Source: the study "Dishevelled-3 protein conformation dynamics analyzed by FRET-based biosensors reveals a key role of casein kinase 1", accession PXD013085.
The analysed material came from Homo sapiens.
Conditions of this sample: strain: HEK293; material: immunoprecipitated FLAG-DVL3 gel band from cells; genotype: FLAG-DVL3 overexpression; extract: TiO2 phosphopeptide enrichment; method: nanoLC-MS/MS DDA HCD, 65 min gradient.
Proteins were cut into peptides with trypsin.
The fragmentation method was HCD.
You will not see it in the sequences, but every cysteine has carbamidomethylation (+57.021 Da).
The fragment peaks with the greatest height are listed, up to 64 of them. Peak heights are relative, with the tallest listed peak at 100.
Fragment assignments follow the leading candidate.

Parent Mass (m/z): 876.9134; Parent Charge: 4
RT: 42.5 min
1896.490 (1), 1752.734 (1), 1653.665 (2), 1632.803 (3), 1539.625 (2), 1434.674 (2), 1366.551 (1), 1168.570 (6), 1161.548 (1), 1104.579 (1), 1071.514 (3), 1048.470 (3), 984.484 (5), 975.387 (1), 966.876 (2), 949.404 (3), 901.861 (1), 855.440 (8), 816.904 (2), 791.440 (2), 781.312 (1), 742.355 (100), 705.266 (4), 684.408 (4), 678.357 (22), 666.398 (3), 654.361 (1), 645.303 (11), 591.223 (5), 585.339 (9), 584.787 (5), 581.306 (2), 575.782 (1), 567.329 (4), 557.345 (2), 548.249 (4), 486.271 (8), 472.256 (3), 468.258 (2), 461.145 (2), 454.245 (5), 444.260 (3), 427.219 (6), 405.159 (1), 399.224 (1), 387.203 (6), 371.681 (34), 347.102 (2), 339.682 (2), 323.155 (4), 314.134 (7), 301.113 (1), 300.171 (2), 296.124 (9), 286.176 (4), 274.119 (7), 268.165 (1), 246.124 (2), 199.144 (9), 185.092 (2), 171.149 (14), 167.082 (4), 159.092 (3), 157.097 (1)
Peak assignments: 548.249 -> y4, 645.303 -> y5 +P, 323.155 -> y5^2, 742.355 -> y6 +P, 371.681 -> y6^2, 855.440 -> y7 +L, 984.484 -> y8 +E, 1071.514 -> y9 +S, 1168.570 -> y10 +P, 584.787 -> y10^2, 199.144 -> b2 +VV, 286.176 -> b3 +S, 472.256 -> b4 +W, 585.339 -> b5 +L, 684.408 -> b6 +V, 1632.803 -> b16, 816.904 -> b16^2, 581.306 -> y5-CH4SO, 678.357 -> y6-CH4SO, 339.682 -> y6-CH4SO^2, 791.440 -> y7-CH4SO, 575.782 -> y10-H2O^2, 268.165 -> b3-H2O, 454.245 -> b4-H2O, 567.329 -> b5-H2O, 666.398 -> b6-H2O, 171.149 -> a2, 444.260 -> a4, 557.345 -> a5, 157.097 -> PS-CO internal, 167.082 -> PS-H2O internal, 185.092 -> PS internal, 246.124 -> SW-CO internal, 274.119 -> SW internal, 296.124 -> PSE-H2O internal, 300.171 -> WL internal, 301.113 -> ADN internal, 314.134 -> PSE internal, 347.102 -> CAD internal, 387.203 -> SWL internal, 405.159 -> PFC internal, 427.219 -> PSEL internal, 461.145 -> CADN internal, 486.271 -> VSWL internal, 591.223 -> PFCAD internal, 705.266 -> PFCADN internal, 159.092 -> W immonium
Sequence: VVSWLVSAEGSHPDPAPFCADNPSELPPPM(ox)ER
Confidence: fairly confident
Competing matches: -
Formula: C154H230N40O50S2 | Calculated mass: 3503.6126 Da | Error: +3.4 ppm | Cleavages seen: 13 of 31 | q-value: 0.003 | Protein match: Segment polarity protein dishevelled homolog DVL-3 (DVL3, Q92997) | Protein positions: 74-105 | Residues whose order the peaks leave open: S7-A16, P17-N22, P29-R32